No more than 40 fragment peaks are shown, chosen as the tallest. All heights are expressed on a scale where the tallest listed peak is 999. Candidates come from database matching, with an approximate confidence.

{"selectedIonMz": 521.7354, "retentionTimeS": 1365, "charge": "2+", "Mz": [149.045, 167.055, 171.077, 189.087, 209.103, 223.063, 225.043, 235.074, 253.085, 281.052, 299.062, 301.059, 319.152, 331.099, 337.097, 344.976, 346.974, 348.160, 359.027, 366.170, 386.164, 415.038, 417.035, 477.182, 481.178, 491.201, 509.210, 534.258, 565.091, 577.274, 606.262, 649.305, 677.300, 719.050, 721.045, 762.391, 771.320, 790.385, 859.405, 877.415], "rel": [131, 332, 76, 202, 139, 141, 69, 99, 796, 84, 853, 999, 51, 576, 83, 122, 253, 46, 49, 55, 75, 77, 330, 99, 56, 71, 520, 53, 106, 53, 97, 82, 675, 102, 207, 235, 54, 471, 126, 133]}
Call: HAQGDPALSM(ox) (prob. 99%)
Chemical formula: C42H67N13O16S
Monoisotopic mass: 1041.4549 Da
Error: +1.2 ppm
Share of listed intensity explained: 44%
Species: Homo sapiens
Precursor neutral mass: 1041.456 Da
Fragment annotation: y2 = 253.085; b7 = 677.300; b5 = 509.210; b8 = 790.385; a8 = 762.391; y2-CH4SO = 189.087; b2 = 209.103; b9 = 877.415; b9-H2O = 859.405; y2-H2O = 235.074; b6 = 606.262; a7 = 649.305; b5-H2O = 491.201; y3 = 366.170; y5 = 534.258; b3-H2O = 319.152; y3-H2O = 348.160

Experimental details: Derived from Homo sapiens. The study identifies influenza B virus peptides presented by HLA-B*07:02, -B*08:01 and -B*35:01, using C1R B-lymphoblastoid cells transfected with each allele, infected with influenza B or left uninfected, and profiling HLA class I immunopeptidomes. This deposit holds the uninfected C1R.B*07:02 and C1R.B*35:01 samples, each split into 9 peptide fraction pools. Sample conditions: strain: C1R.B*35:01; material: B-lymphoblastoid cells; genotype: transfected with HLA-B*35:01; treatment: uninfected; extract: HLA class I peptides immunopurified with W6/32 antibody; fraction: pool 3. Enzyme: none (no digestion step). The measurements were made on Q Exactive.